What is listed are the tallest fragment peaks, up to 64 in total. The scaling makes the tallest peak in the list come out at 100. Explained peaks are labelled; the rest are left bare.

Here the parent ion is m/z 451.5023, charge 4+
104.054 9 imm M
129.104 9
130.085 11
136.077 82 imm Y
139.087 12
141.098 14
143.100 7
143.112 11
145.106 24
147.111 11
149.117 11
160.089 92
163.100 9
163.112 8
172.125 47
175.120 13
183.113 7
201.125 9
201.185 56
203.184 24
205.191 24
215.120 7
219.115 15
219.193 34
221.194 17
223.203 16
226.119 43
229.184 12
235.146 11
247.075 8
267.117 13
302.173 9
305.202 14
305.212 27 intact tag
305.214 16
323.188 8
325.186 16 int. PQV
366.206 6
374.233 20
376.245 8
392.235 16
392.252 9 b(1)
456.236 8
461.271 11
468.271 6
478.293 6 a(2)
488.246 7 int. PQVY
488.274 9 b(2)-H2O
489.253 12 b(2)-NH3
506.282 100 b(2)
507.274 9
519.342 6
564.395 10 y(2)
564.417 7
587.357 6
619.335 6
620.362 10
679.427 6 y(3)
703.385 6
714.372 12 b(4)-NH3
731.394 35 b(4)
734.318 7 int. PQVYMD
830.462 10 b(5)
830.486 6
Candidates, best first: {"(itraq8)-SNPQVYMDIK(itraq8)": "firm"}
Modifications: an iTRAQ 8-plex tag on the N-terminus and an iTRAQ 8-plex tag on K10 | Monoisotopic mass: 1801.9858 Da | Error: -3.1 ppm | Cleavages seen: 6 of 9 | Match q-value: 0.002 | Precursor neutral mass: 1801.980 Da

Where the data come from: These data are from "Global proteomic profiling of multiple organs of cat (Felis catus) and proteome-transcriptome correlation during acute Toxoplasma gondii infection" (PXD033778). Taxonomy: Felis catus. Recorded for this sample: time: 7 days post-infection. Digestion protease: trypsin. The data come from TripleTOF 5600.